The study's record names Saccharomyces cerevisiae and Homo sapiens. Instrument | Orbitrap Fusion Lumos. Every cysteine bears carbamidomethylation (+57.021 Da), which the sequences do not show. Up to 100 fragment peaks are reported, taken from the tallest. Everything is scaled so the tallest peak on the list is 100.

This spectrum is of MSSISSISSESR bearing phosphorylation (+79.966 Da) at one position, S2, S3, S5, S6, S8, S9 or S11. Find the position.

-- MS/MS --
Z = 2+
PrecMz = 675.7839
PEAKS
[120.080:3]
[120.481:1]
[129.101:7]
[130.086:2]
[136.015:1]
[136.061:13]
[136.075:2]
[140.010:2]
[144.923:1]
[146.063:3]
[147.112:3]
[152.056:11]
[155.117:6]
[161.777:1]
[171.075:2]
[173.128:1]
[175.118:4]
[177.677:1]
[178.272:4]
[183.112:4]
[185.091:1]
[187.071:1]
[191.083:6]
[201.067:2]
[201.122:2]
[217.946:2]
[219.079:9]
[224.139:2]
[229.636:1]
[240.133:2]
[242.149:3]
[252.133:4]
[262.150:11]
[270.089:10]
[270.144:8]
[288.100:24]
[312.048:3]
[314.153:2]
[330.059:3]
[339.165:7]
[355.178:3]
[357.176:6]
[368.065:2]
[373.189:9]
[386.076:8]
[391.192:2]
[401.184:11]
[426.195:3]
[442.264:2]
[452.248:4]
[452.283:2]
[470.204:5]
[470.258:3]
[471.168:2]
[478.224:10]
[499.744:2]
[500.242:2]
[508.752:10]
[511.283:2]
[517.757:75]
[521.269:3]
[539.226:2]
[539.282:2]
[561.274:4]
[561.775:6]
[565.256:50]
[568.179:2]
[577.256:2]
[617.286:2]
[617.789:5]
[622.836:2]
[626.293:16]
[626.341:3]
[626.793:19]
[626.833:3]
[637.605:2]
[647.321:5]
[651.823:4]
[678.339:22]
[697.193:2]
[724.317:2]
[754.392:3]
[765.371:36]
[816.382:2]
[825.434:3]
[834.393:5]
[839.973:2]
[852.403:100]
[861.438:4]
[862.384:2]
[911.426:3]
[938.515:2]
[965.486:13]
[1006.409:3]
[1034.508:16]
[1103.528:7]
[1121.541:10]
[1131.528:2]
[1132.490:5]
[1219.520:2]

Localization to S3 is in line with b2 at 219.079 and y10 at 1132.490; localization to S2 is not. Putting the modification on S3 matches b3 at 386.076, y8 at 852.403 and y9 at 965.486; putting it on S5 does not. Placement on S3 fits y7 at 765.371, y8 at 852.403 and y9 at 965.486; placement on S6 does not. Localized to S3: MSS[+79.9663]ISSISSESR.

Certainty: confident, 99%
Marked peaks: y8 = 852.403, y10-H3PO4++ = 517.757, y5 = 565.256, y7 = 765.371, b3-H3PO4 = 288.100, y6 = 678.339, precursor-H3PO4++ = 626.793, y10-H3PO4 = 1034.508, y9 = 965.486, b4-H3PO4 = 401.184, y2 = 262.150, y4 = 478.224, y11-H3PO4 = 1121.541, b2 = 219.079, b3 = 386.076, a2 = 191.083, y10 = 1132.490, y8-H2O = 834.393, y1 = 175.118, y11-H3PO4++ = 561.274, int(IS-H2O) = 183.112, y11 = 1219.520, int(IS) = 201.122, b5-H2O = 568.179, b2-H2O = 201.067, y3 = 391.192, b3-H2O = 368.065, int(IS-CO) = 173.128